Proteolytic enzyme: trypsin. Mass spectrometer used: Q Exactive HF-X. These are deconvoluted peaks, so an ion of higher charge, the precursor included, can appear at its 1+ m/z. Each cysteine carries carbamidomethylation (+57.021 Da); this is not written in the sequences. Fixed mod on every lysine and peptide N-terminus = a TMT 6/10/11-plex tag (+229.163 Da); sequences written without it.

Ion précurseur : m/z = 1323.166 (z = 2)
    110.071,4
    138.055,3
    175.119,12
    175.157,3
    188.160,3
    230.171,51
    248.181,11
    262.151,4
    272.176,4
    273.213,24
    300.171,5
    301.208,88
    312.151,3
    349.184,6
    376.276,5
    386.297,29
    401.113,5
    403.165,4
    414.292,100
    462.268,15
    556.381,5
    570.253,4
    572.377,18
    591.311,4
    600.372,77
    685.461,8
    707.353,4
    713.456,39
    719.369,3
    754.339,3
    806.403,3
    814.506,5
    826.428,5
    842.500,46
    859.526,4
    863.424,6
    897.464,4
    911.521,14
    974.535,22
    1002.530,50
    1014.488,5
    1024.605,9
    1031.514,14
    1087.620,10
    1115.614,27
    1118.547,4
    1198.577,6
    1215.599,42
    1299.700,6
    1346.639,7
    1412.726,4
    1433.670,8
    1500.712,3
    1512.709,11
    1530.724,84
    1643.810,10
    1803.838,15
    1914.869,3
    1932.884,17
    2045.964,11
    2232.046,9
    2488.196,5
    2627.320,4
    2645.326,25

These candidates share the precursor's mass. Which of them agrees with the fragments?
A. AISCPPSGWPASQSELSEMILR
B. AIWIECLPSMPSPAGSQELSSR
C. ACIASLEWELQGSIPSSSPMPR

B: AIWIECLPSMPSPAGSQELSSR.

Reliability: 0.99
Annotated peaks:
175.119 → y1+ +R
262.151 → y2+ +S
349.184 → y3+ +S
462.268 → y4+ +L
591.311 → y5+ +E
719.369 → y6+ +Q
806.403 → y7+ +S
863.424 → y8+ +G
1031.514 → y10+ +PA
1118.547 → y11+ +S
1215.599 → y12+ +P
1346.639 → y13+ +M
1433.670 → y14+ +S
1530.724 → y15+ +P
1643.810 → y16+ +L
1803.838 → y17+ +C
1932.884 → y18+ +E
2045.964 → y19+ +I
2232.046 → y20+ +W
301.208 → b1+ +A
414.292 → b2+ +I
600.372 → b3+ +W
713.456 → b4+ +I
842.500 → b5+ +E
1002.530 → b6+ +C
1115.614 → b7+ +L
1299.700 → b9+ +PS
1014.488 → y10-NH3+
1198.577 → y12-NH3+
1512.709 → y15-H2O+
1914.869 → y18-H2O+
1412.726 → b10-H2O+
273.213 → a1+
386.297 → a2+
572.377 → a3+
685.461 → a4+
814.506 → a5+
974.535 → a6+
1087.620 → a7+
2645.326 → parent+
272.176 → internal IW-CO
300.171 → internal IW
403.165 → internal IEC
570.253 → internal PAGSQE
230.171 → intact tag